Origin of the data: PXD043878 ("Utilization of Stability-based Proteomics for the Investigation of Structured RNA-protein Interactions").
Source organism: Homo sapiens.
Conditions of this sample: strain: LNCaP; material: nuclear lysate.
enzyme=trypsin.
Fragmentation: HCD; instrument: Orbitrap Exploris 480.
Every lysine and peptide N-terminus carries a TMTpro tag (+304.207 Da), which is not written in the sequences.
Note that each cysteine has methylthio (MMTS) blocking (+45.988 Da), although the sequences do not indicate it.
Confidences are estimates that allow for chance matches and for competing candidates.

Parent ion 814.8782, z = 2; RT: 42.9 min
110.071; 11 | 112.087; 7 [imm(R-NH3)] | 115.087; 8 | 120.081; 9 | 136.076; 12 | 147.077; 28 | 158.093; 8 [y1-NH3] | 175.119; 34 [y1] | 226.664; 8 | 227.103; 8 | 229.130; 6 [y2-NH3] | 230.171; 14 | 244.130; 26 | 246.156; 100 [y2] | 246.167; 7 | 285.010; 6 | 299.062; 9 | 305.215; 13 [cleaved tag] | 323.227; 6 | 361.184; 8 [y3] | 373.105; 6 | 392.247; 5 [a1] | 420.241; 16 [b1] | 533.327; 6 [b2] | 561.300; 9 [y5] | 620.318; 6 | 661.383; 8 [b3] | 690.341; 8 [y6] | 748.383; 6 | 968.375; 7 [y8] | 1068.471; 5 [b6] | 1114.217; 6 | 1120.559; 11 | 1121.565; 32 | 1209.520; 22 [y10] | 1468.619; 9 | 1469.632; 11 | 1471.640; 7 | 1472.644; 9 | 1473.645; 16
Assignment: DIQCEELSDAR
ID confidence: confident
Mods: only the fixed ones
Elemental formula: C59[13C]7H110N16[15N]2O25S2
Theoretical neutral mass: 1627.7506 Da
Precursor mass error: -5.4 ppm
Share of listed intensity explained: 50%
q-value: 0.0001
Species: Homo sapiens
Measured neutral mass: 1627.742 Da
Termini: one end was not made by the enzyme